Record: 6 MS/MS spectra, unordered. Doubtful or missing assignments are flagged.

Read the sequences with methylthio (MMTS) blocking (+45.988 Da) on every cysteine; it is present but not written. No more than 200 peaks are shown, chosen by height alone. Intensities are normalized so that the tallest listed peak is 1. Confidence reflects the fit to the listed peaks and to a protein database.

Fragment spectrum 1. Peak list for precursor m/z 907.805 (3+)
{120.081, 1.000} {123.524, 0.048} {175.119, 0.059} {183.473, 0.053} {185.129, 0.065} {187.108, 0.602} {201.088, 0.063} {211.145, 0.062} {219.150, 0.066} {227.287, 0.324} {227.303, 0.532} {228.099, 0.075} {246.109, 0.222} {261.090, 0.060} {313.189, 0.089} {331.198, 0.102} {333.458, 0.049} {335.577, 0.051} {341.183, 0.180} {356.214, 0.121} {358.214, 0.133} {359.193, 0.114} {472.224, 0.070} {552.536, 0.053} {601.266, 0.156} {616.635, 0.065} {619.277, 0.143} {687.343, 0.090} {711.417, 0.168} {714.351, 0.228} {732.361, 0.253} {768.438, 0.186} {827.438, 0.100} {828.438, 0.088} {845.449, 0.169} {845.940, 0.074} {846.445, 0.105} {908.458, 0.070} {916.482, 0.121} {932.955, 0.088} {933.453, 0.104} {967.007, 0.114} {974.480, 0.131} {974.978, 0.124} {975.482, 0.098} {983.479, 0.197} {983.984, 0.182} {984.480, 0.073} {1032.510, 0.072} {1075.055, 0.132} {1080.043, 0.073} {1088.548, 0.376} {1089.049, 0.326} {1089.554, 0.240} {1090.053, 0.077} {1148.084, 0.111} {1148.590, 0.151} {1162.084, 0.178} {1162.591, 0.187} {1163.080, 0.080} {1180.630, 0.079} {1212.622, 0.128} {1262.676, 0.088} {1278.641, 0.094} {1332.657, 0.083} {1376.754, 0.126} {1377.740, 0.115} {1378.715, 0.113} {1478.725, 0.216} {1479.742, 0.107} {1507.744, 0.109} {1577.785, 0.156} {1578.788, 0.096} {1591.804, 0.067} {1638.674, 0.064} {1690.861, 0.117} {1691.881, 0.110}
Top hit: SGTIMELLAEDGKPVSVDTPLFVIAP plus a sodium ion in place of a proton (+21.982 Da), site not determined
Match confidence: good, 90%
Labelled peaks: imm(F) at 120.081, y_2+ at 187.108, b_21++ at 1088.548, b_21++ isotope at 1089.049, b_7+ at 732.361, b_21++ 2nd isotope at 1089.554, b_7-H2O+ at 714.351, b_3+ at 246.109, b_19++ at 983.479, b_22++ isotope at 1162.591, b_19++ isotope at 983.984, b_4-H2O+ at 341.183, b_22++ at 1162.084, b_8+ at 845.449, b_6-H2O+ at 601.266, b_6+ at 619.277, int PLF at 358.214, b_19-H2O++ at 974.480, y_13+ at 1376.754, b_19-H2O++ isotope at 974.978, b_9+ at 916.482, b_4+ at 359.193, b_8+ isotope at 846.445, b_18++ isotope at 933.453, a_4+ at 331.198, b_8-H2O+ at 827.438, b_19-H2O++ 2nd isotope at 975.482, b_8-H2O+ isotope at 828.438, b_18++ at 932.955, y_11+ at 1180.630, b_21++ 3rd isotope at 1090.053, b_3-H2O+ at 228.099, b_21-NH3++ at 1080.043, b_19++ 2nd isotope at 984.480, b_5-H2O+ at 472.224, int LA at 185.129, int AE at 201.088, int PL at 211.145, int ME at 261.090

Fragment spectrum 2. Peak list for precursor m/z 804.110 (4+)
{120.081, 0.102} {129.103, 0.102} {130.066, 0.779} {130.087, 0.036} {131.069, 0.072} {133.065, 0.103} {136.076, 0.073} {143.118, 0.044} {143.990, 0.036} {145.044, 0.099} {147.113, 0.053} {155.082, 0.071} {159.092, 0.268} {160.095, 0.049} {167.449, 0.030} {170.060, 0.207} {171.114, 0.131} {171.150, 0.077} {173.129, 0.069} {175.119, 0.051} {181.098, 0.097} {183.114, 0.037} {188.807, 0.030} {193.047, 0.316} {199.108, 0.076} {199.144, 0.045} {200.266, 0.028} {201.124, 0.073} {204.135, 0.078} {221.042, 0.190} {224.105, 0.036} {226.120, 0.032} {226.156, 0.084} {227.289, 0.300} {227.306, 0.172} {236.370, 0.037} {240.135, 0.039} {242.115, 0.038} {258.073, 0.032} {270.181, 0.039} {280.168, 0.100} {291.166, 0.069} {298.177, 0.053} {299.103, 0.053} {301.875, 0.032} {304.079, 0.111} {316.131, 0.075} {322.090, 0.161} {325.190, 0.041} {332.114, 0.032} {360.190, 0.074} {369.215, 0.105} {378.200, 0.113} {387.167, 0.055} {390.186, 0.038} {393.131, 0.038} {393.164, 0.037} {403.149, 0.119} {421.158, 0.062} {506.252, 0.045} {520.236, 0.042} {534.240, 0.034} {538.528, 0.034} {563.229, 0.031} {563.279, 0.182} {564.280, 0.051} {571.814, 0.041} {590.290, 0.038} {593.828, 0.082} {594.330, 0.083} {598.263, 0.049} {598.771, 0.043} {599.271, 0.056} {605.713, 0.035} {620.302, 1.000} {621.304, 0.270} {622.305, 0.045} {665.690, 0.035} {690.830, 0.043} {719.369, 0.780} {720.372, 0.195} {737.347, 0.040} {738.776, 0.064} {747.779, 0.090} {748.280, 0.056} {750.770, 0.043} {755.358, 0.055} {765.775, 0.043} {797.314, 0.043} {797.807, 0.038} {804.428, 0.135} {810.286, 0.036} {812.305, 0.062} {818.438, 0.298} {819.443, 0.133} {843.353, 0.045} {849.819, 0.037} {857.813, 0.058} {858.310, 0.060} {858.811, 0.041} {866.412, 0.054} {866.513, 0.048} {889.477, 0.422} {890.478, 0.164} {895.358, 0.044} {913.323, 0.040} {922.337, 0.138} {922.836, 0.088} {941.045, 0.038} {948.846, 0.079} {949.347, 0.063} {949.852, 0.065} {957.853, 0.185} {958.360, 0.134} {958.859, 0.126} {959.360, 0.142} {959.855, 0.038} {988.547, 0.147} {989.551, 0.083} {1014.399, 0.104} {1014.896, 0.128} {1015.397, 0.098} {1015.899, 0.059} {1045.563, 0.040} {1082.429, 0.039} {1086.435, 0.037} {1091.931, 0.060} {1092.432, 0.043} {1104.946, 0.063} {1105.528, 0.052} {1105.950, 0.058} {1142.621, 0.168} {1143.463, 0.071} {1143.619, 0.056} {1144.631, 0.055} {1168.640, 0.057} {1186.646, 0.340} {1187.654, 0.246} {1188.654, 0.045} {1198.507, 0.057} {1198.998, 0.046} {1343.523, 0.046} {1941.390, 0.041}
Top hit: ACTVLGDHGGEGMSLW[Oxidation]EALPTVAVVGGQSSGK with a calcium ion in place of two protons (+37.947 Da); the site is not settled
Match confidence: fair, 65%
Close rivals: ACTVLGDHGGEGM[Oxidation]SLWEALPTVAVVGGQSSGK with a calcium ion in place of two protons (+37.947 Da) (unlocalised), speculative, 25%
Labelled peaks (first sequence): y_7+ at 620.302, y_8+ at 719.369, y_10+ at 889.477, y_13+ at 1186.646, a_2+ at 193.047, y_9+ at 818.438, y_7+ isotope at 621.304, imm(W) at 159.092, y_13+ isotope at 1187.654, y_8+ isotope at 720.372, b_2+ at 221.042, b_18++ at 957.853, y_6+ at 563.279, y_10+ isotope at 890.478, b_3+ at 322.090, y_11+ at 988.547, b_18++ 3rd isotope at 959.360, b_17++ at 922.337, b_18++ isotope at 958.360, y_9+ isotope at 819.443, int LG at 171.114, b_19++ isotope at 1014.896, b_18++ 2nd isotope at 958.859, b_4-H2O+ at 403.149, y_4+ at 378.200, b_3-H2O+ at 304.079, int PTVA at 369.215, b_19++ at 1014.399, y_1-H2O+ at 129.103, int PTV-H2O at 280.168, b_19++ 2nd isotope at 1015.397, int PT-H2O at 181.098, b_17++ isotope at 922.836, y_13++ isotope at 594.330, y_11+ isotope at 989.551, y_13++ at 593.828, y_2+ at 204.135, int VV-CO at 171.150, int PT at 199.108, y_8++ at 360.190, int TV at 201.124, b_12+ at 1143.463, y_3+ at 291.166, int TV-CO at 173.129, b_4+ at 421.158, b_19++ 3rd isotope at 1015.899, b_23++ at 1198.507, y_13-H2O+ at 1168.640, int PTV at 298.177, y_1+ at 147.113, y_6+ isotope at 564.280, imm(W) isotope at 160.095, b_23++ isotope at 1198.998, b_14-H2O+ at 1343.523, int VV at 199.144, y_5+ at 506.252, y_7+ 2nd isotope at 622.305, y_13+ 2nd isotope at 1188.654, b_8+ at 843.353, int LG-CO at 143.118, int VLG at 270.181, a_4+ at 393.164, b_11+ at 1086.435, int TV-H2O at 183.114, y_1-NH3+ at 130.087, b_5+ at 534.240, b_12-H2O++ at 563.229

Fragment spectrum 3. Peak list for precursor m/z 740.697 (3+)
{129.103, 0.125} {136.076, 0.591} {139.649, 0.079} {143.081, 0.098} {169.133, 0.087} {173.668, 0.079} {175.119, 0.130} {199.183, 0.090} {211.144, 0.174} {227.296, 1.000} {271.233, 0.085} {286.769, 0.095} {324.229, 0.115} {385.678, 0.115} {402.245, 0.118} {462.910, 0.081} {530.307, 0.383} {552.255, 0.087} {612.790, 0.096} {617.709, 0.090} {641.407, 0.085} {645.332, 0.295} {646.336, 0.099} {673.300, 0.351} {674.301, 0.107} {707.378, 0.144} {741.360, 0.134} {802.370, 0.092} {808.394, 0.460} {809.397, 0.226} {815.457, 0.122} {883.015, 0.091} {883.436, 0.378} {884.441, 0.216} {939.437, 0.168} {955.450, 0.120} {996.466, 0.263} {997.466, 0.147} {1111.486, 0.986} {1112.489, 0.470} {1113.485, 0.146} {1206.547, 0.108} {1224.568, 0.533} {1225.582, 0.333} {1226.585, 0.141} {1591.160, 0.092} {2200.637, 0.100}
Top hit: AAMGGGLDPLLLN[Deamidated]GMYDQGAVR
Match confidence: good, 90%
Residues the ladder does not order: M3-D8, P9-L10, G19-V21
Labelled peaks: y_10+ at 1111.486, imm(Y) at 136.076, y_11+ at 1224.568, y_10+ isotope at 1112.489, y_7+ at 808.394, y_5+ at 530.307, b_10+ at 883.436, b_8+ at 673.300, y_11+ isotope at 1225.582, y_6+ at 645.332, y_9+ at 996.466, y_7+ isotope at 809.397, b_10+ isotope at 884.441, int PL at 211.144, y_8+ at 939.437, y_9+ isotope at 997.466, y_10+ 2nd isotope at 1113.485, y_11+ 2nd isotope at 1226.585, y_1+ at 175.119, y_4+ at 402.245, int PLL at 324.229, y_11-H2O+ at 1206.547, b_8+ isotope at 674.301, y_6+ isotope at 646.336, b_2+ at 143.081, y_11++ at 612.790

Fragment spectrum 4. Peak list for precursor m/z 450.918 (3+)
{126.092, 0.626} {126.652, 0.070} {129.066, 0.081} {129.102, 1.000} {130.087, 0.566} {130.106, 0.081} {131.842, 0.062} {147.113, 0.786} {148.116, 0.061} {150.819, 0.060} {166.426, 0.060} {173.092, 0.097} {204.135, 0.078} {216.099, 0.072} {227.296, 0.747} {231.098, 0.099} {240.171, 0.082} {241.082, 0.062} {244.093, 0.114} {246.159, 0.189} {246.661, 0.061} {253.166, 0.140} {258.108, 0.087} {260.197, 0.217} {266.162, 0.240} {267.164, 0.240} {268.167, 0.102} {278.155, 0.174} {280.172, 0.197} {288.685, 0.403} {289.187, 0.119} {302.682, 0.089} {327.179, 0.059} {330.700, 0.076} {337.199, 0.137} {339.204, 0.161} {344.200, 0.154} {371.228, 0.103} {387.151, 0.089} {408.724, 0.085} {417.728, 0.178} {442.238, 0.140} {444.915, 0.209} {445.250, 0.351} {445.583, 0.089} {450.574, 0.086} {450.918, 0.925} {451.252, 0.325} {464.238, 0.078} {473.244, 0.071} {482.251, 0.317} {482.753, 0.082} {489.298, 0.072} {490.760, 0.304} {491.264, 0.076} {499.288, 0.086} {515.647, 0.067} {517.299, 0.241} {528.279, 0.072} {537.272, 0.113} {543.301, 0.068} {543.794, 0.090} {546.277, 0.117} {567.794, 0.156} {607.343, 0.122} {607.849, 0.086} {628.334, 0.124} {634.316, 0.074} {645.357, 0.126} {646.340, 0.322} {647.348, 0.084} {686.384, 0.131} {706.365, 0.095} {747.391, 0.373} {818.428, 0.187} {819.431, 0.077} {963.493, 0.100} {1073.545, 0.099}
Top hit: HKPK[Acetyl]ATEEQLK
Match confidence: good, 90%
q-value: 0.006; Residues the ladder does not order: P3-K4
Labelled peaks: y_1-H2O+ at 129.102, prec+++ at 450.918, y_1+ at 147.113, imm(K(ac)-NH3) at 126.092, y_1-NH3+ at 130.087, y_6+ at 747.391, prec+++ isotope at 451.252, y_5+ at 646.340, b_8++ at 482.251, y_4+ at 517.299, b_4++ at 267.164, b_2+ at 266.162, y_2+ at 260.197, prec-H2O+++ at 444.915, y_7+ at 818.428, b_7++ at 417.728, int PK[Acetyl]A at 339.204, b_6-H2O++ at 344.200, y_5-H2O+ at 628.334, y_10++ at 607.343, b_9++ at 546.277, b_9-H2O++ at 537.272, y_3-NH3+ at 371.228, int PK[Acetyl] at 268.167, b_8+ at 963.493, b_9-H2O+ at 1073.545, int TE at 231.098, int AT at 173.092, b_5++ at 302.682, int EEQ at 387.151, int EQ at 258.108, y_4-H2O+ at 499.288, y_10++ isotope at 607.849, b_7-H2O++ at 408.724, y_5+ isotope at 647.348, b_8++ isotope at 482.753, int PK[Acetyl]-CO at 240.171, y_1-H2O+ isotope at 130.106, y_7+ isotope at 819.431, b_8-H2O++ at 473.244, y_9++ at 543.301, y_1+ isotope at 148.116

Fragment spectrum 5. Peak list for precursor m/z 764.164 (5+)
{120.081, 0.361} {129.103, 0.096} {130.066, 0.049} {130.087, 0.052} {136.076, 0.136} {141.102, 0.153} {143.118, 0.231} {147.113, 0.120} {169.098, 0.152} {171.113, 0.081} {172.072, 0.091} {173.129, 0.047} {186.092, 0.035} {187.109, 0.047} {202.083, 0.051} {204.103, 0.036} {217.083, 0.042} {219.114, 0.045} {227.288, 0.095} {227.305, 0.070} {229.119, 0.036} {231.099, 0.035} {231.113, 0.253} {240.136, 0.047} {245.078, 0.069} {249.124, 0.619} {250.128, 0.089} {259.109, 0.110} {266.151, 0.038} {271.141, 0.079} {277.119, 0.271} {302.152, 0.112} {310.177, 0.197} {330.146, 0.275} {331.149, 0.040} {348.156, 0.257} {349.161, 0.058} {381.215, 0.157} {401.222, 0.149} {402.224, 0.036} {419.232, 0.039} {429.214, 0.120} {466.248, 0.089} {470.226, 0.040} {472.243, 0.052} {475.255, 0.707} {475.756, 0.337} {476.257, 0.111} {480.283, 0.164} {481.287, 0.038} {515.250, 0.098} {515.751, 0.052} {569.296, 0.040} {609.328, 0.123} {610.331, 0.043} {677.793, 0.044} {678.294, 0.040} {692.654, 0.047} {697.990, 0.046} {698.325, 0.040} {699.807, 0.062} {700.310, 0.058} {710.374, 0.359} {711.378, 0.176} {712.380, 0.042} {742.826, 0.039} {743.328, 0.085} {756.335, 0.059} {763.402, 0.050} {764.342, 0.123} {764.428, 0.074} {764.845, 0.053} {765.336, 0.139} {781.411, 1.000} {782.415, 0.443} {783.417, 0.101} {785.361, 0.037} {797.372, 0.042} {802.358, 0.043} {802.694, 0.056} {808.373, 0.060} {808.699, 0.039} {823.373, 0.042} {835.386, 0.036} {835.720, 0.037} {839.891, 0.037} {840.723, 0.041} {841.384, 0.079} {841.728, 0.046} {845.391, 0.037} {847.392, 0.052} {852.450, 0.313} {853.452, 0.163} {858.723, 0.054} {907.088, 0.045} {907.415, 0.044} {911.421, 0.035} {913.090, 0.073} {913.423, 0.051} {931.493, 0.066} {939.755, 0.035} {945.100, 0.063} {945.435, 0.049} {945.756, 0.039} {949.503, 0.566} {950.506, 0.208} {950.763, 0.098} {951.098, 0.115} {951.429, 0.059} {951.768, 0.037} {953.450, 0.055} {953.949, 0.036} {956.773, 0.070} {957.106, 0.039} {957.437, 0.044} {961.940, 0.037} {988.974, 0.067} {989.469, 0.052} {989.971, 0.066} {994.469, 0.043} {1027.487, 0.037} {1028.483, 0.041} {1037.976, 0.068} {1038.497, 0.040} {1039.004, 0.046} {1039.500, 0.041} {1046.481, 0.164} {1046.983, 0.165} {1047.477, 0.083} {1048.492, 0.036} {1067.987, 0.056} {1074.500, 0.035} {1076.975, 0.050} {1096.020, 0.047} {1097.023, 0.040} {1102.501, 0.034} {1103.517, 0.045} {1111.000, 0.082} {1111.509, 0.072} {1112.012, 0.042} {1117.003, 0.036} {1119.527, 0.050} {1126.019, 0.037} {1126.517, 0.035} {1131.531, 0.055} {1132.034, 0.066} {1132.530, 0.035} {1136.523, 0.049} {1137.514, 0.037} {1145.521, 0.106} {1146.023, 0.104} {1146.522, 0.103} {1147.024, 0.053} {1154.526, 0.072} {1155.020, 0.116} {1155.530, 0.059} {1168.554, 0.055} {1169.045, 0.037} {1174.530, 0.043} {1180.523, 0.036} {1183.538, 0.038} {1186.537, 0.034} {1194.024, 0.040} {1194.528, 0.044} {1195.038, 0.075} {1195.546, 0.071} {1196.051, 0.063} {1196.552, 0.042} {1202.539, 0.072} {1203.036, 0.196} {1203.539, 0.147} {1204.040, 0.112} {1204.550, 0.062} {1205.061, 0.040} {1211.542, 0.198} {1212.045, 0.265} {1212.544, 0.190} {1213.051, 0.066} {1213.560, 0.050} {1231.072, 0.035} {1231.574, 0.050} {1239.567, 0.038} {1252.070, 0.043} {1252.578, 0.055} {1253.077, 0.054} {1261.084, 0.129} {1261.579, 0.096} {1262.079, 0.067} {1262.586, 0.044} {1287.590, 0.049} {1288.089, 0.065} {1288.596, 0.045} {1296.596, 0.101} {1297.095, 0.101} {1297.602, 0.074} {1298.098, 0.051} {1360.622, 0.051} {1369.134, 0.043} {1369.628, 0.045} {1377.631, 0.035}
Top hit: EFAVGNVETHFIEHHKSDLFAD[Methyl]ESNPAATEVAYK
Match confidence: speculative, 10%
Close rivals: EFAVGNVETHFIEHHK[Methyl]SDLFADESNPAATEVAYK, speculative, 10%; EFAVGNVETHFIEHHKSD[Methyl]LFADESNPAATEVAYK, speculative, 5%; EFAVGNVETHFIEHHKSDLFADE[Methyl]SNPAATEVAYK, speculative, 5%
Labelled peaks (first sequence): y_7+ at 781.411, y_9++ at 475.255, a_2+ at 249.124, y_9+ at 949.503, y_7+ isotope at 782.415, imm(F) at 120.081, y_6+ at 710.374, y_9++ isotope at 475.756, y_8+ at 852.450, b_3-H2O+ at 330.146, b_2+ at 277.119, b_3+ at 348.156, int AV-CO at 143.118, y_9+ isotope at 950.506, y_2+ at 310.177, y_6+ isotope at 711.378, y_4+ at 480.283, y_8+ isotope at 853.452, y_3+ at 381.215, int PA-CO at 141.102, int PA at 169.098, imm(Y) at 136.076, y_5+ at 609.328, b_4-H2O+ at 429.214, y_1+ at 147.113, y_9++ 2nd isotope at 476.257, b_2-H2O+ at 259.109, y_7+ 2nd isotope at 783.417, y_1-H2O+ at 129.103, int GN at 172.072, a_2+ isotope at 250.128, y_9-H2O++ at 466.248, int AV at 171.113, int VGN at 271.141, b_25+++ at 956.773, y_9-H2O+ at 931.493, b_3+ isotope at 349.161, y_1-NH3+ at 130.087, int SN at 202.083, int PAA at 240.136, b_24-NH3++ isotope at 1369.628, int FA at 219.114, b_25+++ 2nd isotope at 957.437, y_5+ isotope at 610.331, b_24-NH3++ at 1369.134, int ES at 217.083, b_14-NH3++ at 797.372, y_6+ 2nd isotope at 712.380, int PAATE at 470.226, b_3-H2O+ isotope at 331.149, int PAATEV at 569.296, b_25+++ isotope at 957.106, y_4+ isotope at 481.287, int VE at 229.119, int ET at 231.099

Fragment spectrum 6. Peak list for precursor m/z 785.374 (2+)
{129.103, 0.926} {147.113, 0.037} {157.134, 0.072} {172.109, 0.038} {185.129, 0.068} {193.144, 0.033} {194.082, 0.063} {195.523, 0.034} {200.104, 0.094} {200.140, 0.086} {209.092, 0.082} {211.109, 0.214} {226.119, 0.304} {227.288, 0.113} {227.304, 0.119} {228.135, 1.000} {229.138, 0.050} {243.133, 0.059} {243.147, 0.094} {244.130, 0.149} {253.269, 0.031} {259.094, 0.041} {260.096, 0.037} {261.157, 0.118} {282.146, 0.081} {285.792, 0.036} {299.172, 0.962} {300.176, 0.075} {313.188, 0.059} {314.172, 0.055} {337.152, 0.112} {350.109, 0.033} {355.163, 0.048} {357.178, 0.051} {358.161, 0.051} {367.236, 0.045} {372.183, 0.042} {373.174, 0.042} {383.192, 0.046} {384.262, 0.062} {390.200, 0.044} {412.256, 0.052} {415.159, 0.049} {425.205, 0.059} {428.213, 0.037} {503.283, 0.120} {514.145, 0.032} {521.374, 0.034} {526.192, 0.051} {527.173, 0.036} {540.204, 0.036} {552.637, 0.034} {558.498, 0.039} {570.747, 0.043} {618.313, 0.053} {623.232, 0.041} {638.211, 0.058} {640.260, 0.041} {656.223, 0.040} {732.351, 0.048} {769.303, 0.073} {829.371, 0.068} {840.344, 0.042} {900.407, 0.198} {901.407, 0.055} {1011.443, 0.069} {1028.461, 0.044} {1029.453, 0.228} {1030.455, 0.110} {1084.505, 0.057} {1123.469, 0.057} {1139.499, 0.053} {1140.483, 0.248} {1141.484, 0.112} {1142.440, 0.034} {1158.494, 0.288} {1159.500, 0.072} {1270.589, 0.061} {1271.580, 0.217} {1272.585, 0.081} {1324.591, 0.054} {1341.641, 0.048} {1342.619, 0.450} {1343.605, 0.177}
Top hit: VQALEEAN[Ammonia-loss]NDLENK
Match confidence: fair, 70%
Close rivals: VQALEEANN[Ammonia-loss]DLENK, speculative, 5%
Labelled peaks (first sequence): b_2+ at 228.135, b_3+ at 299.172, y_1-H2O+ at 129.103, y_12+ at 1342.619, y_10+ at 1158.494, y_10-H2O+ at 1140.483, y_9+ at 1029.453, y_11+ at 1271.580, b_2-NH3+ at 211.109, y_8+ at 900.407, y_2-NH3+ at 244.130, y_4+ at 503.283, y_2+ at 261.157, y_10-H2O+ isotope at 1141.484, y_9+ isotope at 1030.455, int QA at 200.104, y_2-H2O+ at 243.147, a_2+ at 200.140, y_11+ isotope at 1272.585, b_3-NH3+ at 282.146, b_3+ isotope at 300.176, y_10+ isotope at 1159.500, int AL-CO at 157.134, y_9-H2O+ at 1011.443, int AL at 185.129, y_7+ at 829.371, a_4+ at 384.262, int QAL at 313.188, int LE at 243.133, int ALE at 314.172, y_8+ isotope at 901.407, y_5+ at 618.313, b_4+ at 412.256, int DLE at 358.161, int LEN at 357.178, b_2+ isotope at 229.138, y_6+ at 732.351, y_3+ at 390.200, y_10-H2O++ at 570.747, y_3-NH3+ at 373.174, int EE at 259.094, int QA-CO at 172.109, y_1+ at 147.113

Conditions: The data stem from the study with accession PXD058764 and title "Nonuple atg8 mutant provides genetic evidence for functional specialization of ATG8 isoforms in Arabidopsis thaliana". Derived from Arabidopsis thaliana. The sample: strain: Col-0; material: seedlings, 7-day-old; extract: streptavidin pull-down of biotinylated proteins, on-bead trypsin digest. The proteins were cleaved with trypsin. MS/MS on Orbitrap Exploris 480, fragmentation by HCD.